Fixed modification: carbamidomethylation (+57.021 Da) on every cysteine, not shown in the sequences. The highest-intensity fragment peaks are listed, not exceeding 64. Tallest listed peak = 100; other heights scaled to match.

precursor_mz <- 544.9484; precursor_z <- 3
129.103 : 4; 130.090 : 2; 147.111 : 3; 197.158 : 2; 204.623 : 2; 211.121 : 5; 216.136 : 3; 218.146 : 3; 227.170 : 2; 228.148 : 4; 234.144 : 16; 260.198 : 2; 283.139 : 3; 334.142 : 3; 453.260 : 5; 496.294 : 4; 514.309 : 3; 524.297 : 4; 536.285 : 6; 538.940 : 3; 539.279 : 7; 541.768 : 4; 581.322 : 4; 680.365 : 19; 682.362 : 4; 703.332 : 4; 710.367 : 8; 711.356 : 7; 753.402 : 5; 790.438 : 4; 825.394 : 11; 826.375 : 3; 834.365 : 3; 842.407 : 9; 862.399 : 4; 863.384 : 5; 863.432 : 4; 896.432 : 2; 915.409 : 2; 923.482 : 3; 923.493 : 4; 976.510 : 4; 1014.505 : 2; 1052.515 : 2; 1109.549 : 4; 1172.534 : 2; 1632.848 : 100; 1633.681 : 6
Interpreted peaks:
y1	147.111
y2	234.144
y6	680.365
y8	923.482
y9	1052.515
y10	1109.549
b2	228.148
b4	453.260
b5	524.297
b6	581.322
b7	710.367
b8	825.394
b10^2+	541.768
y1-H2O	129.103
y1-NH3	130.090
y2-H2O	216.136
y7-H2O	790.438
b2-NH3	211.121
parent-H2O^3+	538.940
parent-NH3^3+	539.279
parent	1632.848
internal EGF	334.142
Sequence: ARPQAGEDKEGFLSK (prob. 0.99)
Modifications: none; Formula: C70H113N21O24; Explained intensity: 69%; Bonds covered: 10 of 14; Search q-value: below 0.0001; Order not fixed by the main ion series: A1-R2, P3-Q4, G11-L13

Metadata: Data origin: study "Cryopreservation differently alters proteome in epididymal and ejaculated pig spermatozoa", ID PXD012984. Sample source (organism): Sus scrofa domesticus. Sample conditions: material: spermatozoa. Protein digestion was performed with trypsin. Spectra from TripleTOF 5600.